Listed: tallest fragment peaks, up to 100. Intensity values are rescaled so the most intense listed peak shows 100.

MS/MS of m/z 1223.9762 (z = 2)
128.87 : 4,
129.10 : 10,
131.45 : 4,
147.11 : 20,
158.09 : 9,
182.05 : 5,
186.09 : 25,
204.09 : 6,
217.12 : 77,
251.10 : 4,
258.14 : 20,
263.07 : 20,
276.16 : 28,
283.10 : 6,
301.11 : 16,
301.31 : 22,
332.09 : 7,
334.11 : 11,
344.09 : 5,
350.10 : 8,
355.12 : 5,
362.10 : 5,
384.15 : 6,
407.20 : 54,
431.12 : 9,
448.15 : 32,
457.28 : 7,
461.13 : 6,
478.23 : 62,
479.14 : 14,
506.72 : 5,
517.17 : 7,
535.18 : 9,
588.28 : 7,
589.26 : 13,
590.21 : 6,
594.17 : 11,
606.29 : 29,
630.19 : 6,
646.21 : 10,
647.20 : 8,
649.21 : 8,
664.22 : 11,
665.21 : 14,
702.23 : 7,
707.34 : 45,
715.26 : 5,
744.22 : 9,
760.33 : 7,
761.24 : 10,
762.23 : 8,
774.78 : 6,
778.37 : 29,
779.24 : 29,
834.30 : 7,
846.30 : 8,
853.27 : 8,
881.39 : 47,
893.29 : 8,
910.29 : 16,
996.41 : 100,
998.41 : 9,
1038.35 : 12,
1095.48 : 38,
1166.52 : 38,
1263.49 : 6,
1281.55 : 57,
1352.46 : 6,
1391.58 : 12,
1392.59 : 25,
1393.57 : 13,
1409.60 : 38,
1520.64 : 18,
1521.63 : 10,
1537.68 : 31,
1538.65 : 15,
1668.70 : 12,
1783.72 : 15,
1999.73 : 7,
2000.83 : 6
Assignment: NADM[Oxidation]SEDMQQDAVDCATQAMEK
Certainty: 0.99
Mods: oxidation on M4 | Calculated mass: 2445.9393 Da | Measured neutral mass: 2445.938 Da | Order not fixed by the main ion series: N1-A2
Fragment assignments:
996.41 y9
478.23 y4
1281.55 y12
407.20 y3
881.39 y8
707.34 y6
1095.48 y10
1166.52 y11
1409.60 y13
448.15 b4
606.29 y5
778.37 y7
276.16 y2
186.09 b2
258.14 y2-18
263.07 internal DM[Oxidation]
147.11 y1
1520.64 y14-17
301.11 b3
910.29 b8
1783.72 y16
479.14 internal DM[Oxidation]SE
589.26 y5-17
1668.70 y15
1391.58 y13-18
1038.35 b9
334.11 internal ADM[Oxidation]
664.22 b6
646.21 b6-18
761.24 b7-18
129.10 y1-18
535.18 b5
431.12 b4-17
158.09 a2
762.23 b7-17
647.20 b6-17
350.10 internal DM[Oxidation]S
332.09 internal DM[Oxidation]S-18
760.33 y14-18^2
517.17 b5-18
588.28 y5-18
1352.46 b12
384.15 b4-64
283.10 b3-18

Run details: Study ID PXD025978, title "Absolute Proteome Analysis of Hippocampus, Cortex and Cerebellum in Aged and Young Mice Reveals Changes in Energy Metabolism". Species of origin: Mus musculus. Conditions of this sample: strain: C57BL/10J; extract: SDS lysate, MED FASP LysC and trypsin digest. The peptides come from proteins digested with trypsin. MS2 spectra: HCD, acquired on Q Exactive HF.